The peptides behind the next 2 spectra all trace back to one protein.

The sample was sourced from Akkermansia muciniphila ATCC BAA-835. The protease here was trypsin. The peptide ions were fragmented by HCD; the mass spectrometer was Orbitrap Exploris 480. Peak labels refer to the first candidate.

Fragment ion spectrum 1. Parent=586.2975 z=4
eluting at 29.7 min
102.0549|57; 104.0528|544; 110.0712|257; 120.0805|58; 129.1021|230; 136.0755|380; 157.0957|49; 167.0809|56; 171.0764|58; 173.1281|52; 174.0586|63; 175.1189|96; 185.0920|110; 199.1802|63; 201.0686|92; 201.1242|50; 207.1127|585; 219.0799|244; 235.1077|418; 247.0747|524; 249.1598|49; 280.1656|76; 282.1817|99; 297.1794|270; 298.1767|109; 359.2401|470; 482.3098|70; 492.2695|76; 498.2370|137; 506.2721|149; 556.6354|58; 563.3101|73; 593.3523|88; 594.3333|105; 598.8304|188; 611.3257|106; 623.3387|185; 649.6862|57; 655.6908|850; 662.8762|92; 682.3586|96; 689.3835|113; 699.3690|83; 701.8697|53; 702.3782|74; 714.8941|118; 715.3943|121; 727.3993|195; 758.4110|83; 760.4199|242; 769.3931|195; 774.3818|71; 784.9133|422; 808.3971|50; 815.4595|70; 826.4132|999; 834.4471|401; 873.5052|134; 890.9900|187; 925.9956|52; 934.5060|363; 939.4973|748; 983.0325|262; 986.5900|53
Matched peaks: 102.0549 (immonium E); 104.0528 (immonium M); 120.0805 (immonium F); 136.0755 (immonium Y); 157.0957 (internal PS-CO); 167.0809 (internal PS-H2O); 173.1281 (internal SL-CO); 175.1189 (y1); 185.0920 (internal PS); 201.1242 (internal SL); 219.0799 (a2); 247.0747 (b2); 280.1656 (internal PSL-H2O); 297.1794 (y4 2+); 298.1767 (internal PSL); 492.2695 (y7 2+); 556.6354 (y14 3+); 563.3101 (y9 2+); 593.3523 (y4); 594.3333 (y15 3+); 598.8304 (y10 2+); 623.3387 (y16 3+); 655.6908 (y17 3+); 662.8762 (y11 2+); 699.3690 (y18 3+); 727.3993 (y12 2+); 784.9133 (y13 2+); 834.4471 (y14 2+); 890.9900 (y15 2+); 925.9956 (y16-NH3 2+); 934.5060 (y16 2+); 983.0325 (y17 2+)
Proposed peptide: MDMPSLVDEKAAAFKDYRVR
How sure: 99%
Other possibilities: none in contention
Further peaks fit a co-eluting peptide: VSLLAADGVSLK, charge 2, m/z 586.85; its peaks: 689.3835 (y7); 760.4199 (y8); 873.5052 (y9); 986.5900 (y10)

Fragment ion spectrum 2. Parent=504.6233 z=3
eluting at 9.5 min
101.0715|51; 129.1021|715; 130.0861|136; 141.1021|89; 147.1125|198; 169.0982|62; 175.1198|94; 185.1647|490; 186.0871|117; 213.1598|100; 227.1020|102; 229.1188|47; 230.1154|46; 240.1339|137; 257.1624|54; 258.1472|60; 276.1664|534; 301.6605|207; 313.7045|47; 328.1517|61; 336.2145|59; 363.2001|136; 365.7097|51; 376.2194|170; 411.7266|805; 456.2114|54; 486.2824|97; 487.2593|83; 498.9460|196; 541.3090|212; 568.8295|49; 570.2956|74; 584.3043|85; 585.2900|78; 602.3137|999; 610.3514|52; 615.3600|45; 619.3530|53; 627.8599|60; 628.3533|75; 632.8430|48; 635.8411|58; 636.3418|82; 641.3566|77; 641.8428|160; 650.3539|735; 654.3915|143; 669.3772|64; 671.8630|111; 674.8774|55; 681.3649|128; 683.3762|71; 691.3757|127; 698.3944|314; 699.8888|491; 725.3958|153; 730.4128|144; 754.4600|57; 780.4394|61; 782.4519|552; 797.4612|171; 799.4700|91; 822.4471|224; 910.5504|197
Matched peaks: 101.0715 (immonium Q); 129.1021 (y1-H2O); 130.0861 (y1-NH3); 147.1125 (y1); 185.1647 (a2); 213.1598 (b2); 227.1020 (internal PE); 229.1188 (internal DL); 230.1154 (internal TQ); 257.1624 (y2-H2O); 258.1472 (y2-NH3); 301.6605 (y5 2+); 328.1517 (internal PET); 365.7097 (y6 2+); 376.2194 (y3); 456.2114 (internal PETQ); 486.2824 (y8 2+); 498.9460 (parent-NH3 3+); 541.3090 (b5); 568.8295 (b10 2+); 584.3043 (y5-H2O); 585.2900 (y5-NH3); 602.3137 (y5); 610.3514 (b11-H2O 2+); 619.3530 (b11 2+); 641.3566 (y11-H2O 2+); 641.8428 (y11-NH3 2+); 650.3539 (y11 2+); 654.3915 (b6); 683.3762 (b12 2+); 691.3757 (y12-NH3 2+); 699.8888 (y12 2+); 730.4128 (y6); 754.4600 (a7); 782.4519 (b7); 910.5504 (b8)
Proposed peptide: LVGRDLQKPETQK
How sure: 99%
Other possibilities: none in contention

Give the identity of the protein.
Thioredoxin domain-containing protein (Amuc_1635, B2UM11).

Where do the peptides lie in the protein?
LVGRDLQKPETQK (72-84), MDMPSLVDEKAAAFKDYRVR (307-326).

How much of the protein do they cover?
8% (33 of 432 residues).